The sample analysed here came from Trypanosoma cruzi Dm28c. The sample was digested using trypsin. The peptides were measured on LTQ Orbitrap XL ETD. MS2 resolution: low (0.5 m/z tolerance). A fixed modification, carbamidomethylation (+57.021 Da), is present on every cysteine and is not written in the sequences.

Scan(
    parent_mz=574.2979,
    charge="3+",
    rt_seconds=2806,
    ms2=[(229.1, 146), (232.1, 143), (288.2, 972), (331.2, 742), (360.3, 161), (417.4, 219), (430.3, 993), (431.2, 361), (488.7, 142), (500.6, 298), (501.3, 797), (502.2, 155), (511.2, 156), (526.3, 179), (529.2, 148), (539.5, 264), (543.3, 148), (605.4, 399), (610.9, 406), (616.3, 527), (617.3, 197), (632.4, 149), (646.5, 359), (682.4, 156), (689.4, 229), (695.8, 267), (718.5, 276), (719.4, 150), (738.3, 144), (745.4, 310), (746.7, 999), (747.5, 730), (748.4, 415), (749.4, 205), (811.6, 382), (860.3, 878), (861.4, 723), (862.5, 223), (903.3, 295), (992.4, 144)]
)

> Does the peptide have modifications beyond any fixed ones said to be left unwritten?
The answer is no.

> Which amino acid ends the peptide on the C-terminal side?
Arginine, symbol R.

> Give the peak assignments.
232.1 is y2, 331.2 is y3, 430.3 is y4, 501.3 is y5, 616.3 is y6, 860.3 is y8, 689.4 is y12^2, 746.7 is y13^2, 811.6 is y14^2, 229.1 is b2, 488.7 is b8^2, 610.9 is b10^2, 646.5 is b11^2, 695.8 is b12^2, 738.3 is y13-NH3^2 or y13-H2O^2, 745.4 is y7 or b13^2, 502.2 is y5 iso1

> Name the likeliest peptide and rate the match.
1. VEDKYLIDEDAVVGR (99%)

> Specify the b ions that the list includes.
b2, b8, b10, b11 and b12.

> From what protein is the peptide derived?
Protein kinase (TCDM_00502, V5DTI3), residues 20 to 34.

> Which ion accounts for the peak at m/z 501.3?
m/z 501.3 is due to y5, that is, the last 5 residues (AVVGR), charge 1+.